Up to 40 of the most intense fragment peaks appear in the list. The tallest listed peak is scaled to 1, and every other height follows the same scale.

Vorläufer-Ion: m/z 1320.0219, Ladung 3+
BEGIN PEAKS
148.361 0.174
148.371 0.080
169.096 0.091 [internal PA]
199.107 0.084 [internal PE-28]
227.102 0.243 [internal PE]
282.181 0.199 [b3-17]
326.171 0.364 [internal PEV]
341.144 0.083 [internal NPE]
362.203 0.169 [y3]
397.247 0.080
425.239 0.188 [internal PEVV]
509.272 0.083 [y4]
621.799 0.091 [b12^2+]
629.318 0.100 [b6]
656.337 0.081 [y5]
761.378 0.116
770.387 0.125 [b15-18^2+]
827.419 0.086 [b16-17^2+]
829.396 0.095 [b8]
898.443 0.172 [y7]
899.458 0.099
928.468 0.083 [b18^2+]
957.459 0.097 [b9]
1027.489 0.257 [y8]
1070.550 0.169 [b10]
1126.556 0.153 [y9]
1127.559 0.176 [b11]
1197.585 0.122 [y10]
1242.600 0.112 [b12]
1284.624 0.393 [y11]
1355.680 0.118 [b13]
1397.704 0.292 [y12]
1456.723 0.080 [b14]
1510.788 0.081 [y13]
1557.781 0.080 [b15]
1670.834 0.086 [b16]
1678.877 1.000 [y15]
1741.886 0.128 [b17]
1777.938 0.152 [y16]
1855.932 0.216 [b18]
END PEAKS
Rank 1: KVASNEAEQLGDLTTLANPEVVPAIISAVENQFFSQK
Chance of being right: 0.99
Modified residues: none
Monoisotopic mass: 3957.0371 Da
Share of listed intensity explained: 92%
Bond coverage: 24 of 36
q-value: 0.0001
Measured neutral mass: 3957.044 Da
Residues whose order the peaks leave open: K1-E6, A7-E8, P19-V21, P23-A24, N31-Q32, S35-K37

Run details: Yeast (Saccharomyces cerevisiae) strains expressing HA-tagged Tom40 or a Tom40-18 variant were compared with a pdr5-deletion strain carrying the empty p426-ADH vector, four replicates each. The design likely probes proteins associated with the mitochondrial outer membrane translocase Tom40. Experimental condition: organism: Saccharomyces cerevisiae. For digestion, trypsin was used. Precursors were fragmented using HCD.